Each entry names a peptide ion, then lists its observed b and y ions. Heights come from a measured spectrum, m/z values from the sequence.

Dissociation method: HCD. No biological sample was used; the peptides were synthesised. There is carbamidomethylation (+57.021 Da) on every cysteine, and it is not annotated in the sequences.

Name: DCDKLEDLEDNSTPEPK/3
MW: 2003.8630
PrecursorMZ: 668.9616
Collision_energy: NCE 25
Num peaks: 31
147.113 10 y1
244.166 72 y2
276.065 18 b2
381.160 4 b6^2
386.695 4 y7^2
391.092 5 b3
438.674 29 b7^2
444.209 4 y8^2
470.261 74 y4
495.216 16 b8^2
508.730 6 y9^2
519.187 4 b4
559.737 22 b9^2
565.272 3 y10^2
571.309 37 y5
617.251 15 b10^2
632.271 11 b5
658.341 40 y6
674.272 11 b11^2
717.788 20 b12^2
761.313 24 b6
772.384 38 y7
807.896 7 y14^2
865.410 8 y15^2
876.340 100 b7
887.411 80 y8
989.424 42 b8
1016.453 32 y9
1118.467 13 b9
1233.494 11 b10
1244.564 4 y11

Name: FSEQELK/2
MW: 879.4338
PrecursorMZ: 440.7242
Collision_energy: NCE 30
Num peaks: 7
147.113 36 y1
235.108 13 b2
260.197 17 y2
389.239 6 y3
517.298 13 y4
646.341 41 y5
733.373 100 y6

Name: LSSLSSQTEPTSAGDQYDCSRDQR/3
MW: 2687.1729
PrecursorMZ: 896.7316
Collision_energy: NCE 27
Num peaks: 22
175.119 2 y1
201.123 14 b2
288.155 15 b3
303.178 35 y2
614.262 8 y9^2
700.286 3 y11^2
735.805 3 y12^2
779.321 3 y13^2
821.368 8 y6
829.845 3 y14^2
878.371 100 y15^2
933.452 3 b9
942.892 36 y16^2
993.416 69 y17^2
1057.446 18 y18^2
1100.962 51 y19^2
1135.995 12 b21^2
1144.478 77 y20^2
1201.020 10 y21^2
1227.517 4 y9
1244.536 15 y22^2
1288.052 9 y23^2